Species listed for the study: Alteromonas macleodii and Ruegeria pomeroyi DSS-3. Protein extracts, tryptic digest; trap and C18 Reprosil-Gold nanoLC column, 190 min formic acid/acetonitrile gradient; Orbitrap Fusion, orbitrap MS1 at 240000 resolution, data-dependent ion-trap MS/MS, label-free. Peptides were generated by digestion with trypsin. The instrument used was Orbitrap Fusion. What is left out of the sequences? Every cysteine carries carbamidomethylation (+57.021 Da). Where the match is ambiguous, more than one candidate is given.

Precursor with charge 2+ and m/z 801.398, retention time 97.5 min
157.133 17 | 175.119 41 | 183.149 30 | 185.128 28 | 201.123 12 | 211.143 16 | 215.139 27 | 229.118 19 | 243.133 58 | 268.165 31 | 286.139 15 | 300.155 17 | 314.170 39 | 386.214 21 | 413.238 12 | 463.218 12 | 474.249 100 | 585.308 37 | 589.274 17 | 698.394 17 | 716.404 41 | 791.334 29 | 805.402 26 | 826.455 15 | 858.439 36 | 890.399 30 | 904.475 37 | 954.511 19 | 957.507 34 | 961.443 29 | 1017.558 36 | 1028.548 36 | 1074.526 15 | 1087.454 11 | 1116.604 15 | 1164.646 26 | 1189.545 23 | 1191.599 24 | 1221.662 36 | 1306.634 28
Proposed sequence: LEAVDLAVSDDPMAR
Certainty: 99%
PTMs: none | Taxon: Ruegeria pomeroyi | Neutral mass: 1600.781 Da
Matched peaks:
157.133 17 n/a | 175.119 41 y(1) | 183.149 30 n/a | 185.128 28 n/a | 201.123 12 n/a | 211.143 16 n/a | 215.139 27 a(2) | 229.118 19 n/a | 243.133 58 b(2) | 268.165 31 n/a | 286.139 15 int AVD | 300.155 17 int EAV | 314.170 39 b(3) | 386.214 21 n/a | 413.238 12 b(4) | 463.218 12 n/a | 474.249 100 y(4) | 585.308 37 n/a | 589.274 17 y(5) | 698.394 17 n/a | 716.404 41 n/a | 791.334 29 y(7) | 805.402 26 n/a | 826.455 15 n/a | 858.439 36 n/a | 890.399 30 y(8) | 904.475 37 n/a | 954.511 19 n/a | 957.507 34 n/a | 961.443 29 y(9) | 1017.558 36 n/a | 1028.548 36 n/a | 1074.526 15 y(10) | 1087.454 11 n/a | 1116.604 15 n/a | 1164.646 26 n/a | 1189.545 23 y(11) | 1191.599 24 n/a | 1221.662 36 n/a | 1306.634 28 n/a